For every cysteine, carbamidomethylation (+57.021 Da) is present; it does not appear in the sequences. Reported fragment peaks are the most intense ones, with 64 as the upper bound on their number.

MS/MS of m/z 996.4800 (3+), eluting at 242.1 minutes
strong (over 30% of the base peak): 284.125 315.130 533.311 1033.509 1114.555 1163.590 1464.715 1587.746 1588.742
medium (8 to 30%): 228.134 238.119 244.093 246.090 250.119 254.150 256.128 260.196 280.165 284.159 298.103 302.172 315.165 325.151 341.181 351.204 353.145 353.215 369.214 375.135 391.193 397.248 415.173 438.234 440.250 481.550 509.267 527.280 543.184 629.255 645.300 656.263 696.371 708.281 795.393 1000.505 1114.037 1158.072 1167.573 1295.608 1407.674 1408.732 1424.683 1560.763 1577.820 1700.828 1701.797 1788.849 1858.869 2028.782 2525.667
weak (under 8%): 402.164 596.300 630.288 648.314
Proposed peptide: ANEMNISPASLASLYEEDFKQDMAALK selected as M+1
Confidence: 0.80
Alternatives: something unlisted (0.20)
Interpreted peaks: 238.119 int(SPA-H2O); 256.128 int(SPA); 260.196 y(2); 298.103 b(3)-NH3; 315.130 b(3); 315.165 int(NIS); 369.214 int(ISPA); 375.135 int(NEM); 440.250 int(PASLA); 527.280 int(PASLAS); 533.311 y(5); 543.184 b(5)-NH3; 648.314 y(11)++; 656.263 b(6)-NH3; 1114.037 y(20)++; 1295.608 y(11); 1407.674 y(12)-NH3; 1424.683 y(12); 1587.746 y(13); 1588.742 y(13) isotope; 1700.828 y(14); 1858.869 y(16)

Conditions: The sample was prepared from Homo sapiens. Sample conditions: material: colon mucosa biopsy (sigmoid); clinical group: ulcerative colitis (non-inflamed tissue); method: nanoLC C18, Q Exactive Plus, positive DDA, label-free. The protein sample was treated with trypsin for digestion. Fragmentation was done with HCD.